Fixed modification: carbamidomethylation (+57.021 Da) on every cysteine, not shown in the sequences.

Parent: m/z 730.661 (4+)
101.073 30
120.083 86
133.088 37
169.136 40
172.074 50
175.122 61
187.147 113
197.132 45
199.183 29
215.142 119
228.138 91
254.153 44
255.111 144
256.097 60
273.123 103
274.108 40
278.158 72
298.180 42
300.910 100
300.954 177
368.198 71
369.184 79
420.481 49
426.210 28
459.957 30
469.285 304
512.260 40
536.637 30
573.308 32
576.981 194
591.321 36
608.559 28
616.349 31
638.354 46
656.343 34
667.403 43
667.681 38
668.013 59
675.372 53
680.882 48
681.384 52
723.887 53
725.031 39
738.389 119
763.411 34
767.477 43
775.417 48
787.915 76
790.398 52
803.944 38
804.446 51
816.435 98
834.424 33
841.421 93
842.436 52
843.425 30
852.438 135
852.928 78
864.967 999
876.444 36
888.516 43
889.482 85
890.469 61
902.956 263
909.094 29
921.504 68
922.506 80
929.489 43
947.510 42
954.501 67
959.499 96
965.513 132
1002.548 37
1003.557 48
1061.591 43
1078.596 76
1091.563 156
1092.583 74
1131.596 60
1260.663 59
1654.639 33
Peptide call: LTTFGAFINILPGVDGLVHISEIAHER
Confidence: 99%
Formula: C134H211N35O38 | Calculated mass: 2918.5654 Da | Intensity explained: 47% | Backbone bonds with an ion: 14 of 26 | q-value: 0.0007 | Protein's organism: Brochothrix thermosphacta | Neutral mass: 2918.615 Da | Order not shown by the fragments: L1-T2, T3-A6, I8-N9, V14-D15, G16-V18, S21-I23, A24-E26
Annotated peaks:
mz,ion
120.083,imm(F)
175.122,y1
187.147,a2
197.132,b2-H2O
215.142,b2
228.138,internal-IN
254.153,internal-PGV
298.180,b3-H2O
369.184,y6-NH3^2+
512.260,y4
573.308,b6-H2O
576.981,y16^3+
591.321,b6
680.882,y12^2+
681.384,y12^2+ 13C
738.389,b7
787.915,y14^2+
816.435,y15^2+
841.421,y7
864.967,y16^2+
921.504,y17^2+
947.510,b9-H2O
954.501,y8
965.513,b9
1061.591,b10-NH3
1078.596,b10
1091.563,y9

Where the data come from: Recorded for this sample: material: bacterial cells; medium: meat simulation medium; time: exponential growth phase. The enzyme used for digestion was trypsin. The peptide ions were fragmented by HCD; the mass spectrometer was Q Exactive HF-X.